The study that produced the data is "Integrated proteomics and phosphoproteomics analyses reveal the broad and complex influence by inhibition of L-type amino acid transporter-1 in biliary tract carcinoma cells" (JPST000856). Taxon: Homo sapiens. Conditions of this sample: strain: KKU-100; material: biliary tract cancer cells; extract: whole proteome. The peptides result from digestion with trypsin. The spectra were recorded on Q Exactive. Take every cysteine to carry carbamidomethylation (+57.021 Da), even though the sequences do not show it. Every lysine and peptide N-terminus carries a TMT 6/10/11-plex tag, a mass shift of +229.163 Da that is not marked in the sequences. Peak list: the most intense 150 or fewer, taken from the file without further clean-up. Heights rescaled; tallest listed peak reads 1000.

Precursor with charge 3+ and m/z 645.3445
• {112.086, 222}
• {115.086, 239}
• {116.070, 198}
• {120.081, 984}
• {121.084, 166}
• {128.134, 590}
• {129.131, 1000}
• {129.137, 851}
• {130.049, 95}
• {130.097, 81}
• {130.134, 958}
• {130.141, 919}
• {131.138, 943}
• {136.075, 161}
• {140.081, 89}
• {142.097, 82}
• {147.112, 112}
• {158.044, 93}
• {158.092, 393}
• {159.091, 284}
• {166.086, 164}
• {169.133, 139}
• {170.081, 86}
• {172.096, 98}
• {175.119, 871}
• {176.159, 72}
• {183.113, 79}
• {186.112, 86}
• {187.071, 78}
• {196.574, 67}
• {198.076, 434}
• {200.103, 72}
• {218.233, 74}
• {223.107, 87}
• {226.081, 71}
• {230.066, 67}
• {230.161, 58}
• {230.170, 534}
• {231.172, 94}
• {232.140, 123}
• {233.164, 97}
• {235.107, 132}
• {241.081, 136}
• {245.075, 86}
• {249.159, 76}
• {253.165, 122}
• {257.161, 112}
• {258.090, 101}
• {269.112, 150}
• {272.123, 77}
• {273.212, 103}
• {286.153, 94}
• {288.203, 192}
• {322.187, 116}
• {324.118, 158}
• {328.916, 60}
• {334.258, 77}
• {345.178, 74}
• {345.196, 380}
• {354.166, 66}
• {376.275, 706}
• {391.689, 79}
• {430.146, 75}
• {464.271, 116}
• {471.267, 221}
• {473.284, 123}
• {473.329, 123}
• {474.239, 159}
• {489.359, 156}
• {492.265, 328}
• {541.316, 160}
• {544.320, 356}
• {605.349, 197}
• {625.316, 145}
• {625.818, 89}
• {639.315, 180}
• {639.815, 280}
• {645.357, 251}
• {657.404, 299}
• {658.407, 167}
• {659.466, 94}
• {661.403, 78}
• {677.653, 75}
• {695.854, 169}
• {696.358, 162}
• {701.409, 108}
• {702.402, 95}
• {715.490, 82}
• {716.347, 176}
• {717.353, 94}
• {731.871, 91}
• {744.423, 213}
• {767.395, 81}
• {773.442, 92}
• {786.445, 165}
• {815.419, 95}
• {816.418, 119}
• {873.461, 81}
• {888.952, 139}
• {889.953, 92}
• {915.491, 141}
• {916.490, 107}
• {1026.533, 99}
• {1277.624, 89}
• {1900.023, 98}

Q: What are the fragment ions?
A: 175.119 y1 +R, 473.284 y4 +AQV, 544.320 y5 +A, 657.404 y6 +I, 786.445 y7 +E, 915.491 y8 +E, 345.196 b1 +D, 492.265 b2 +F, 605.349 b3 +L, 1277.624 b8, 639.315 b8++, 695.854 b9++ +I, 158.092 y1-NH3, 257.161 y2-NH3, 744.423 b4-NH3, 873.461 b5-NH3, 464.271 a2, 112.086 imm. R-NH3, 120.081 imm. F, 230.170 intact tag, 128.134 tag reporter, 129.131 tag reporter, 129.137 tag reporter, 130.134 tag reporter, 130.141 tag reporter, 131.138 tag reporter, 121.084 imm. F isotope, 231.172 intact tag isotope, 639.815 b8++ isotope, 658.407 y6 isotope, 696.358 b9++ isotope, 916.490 y8 isotope

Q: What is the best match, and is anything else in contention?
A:
* DFLREEEEIAAQVR, very strong

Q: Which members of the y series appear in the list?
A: y1, y4, y5, y6, y7 and y8.

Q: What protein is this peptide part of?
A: HMG domain-containing protein 4 (HMGXB4, Q9UGU5), residues 39 to 52.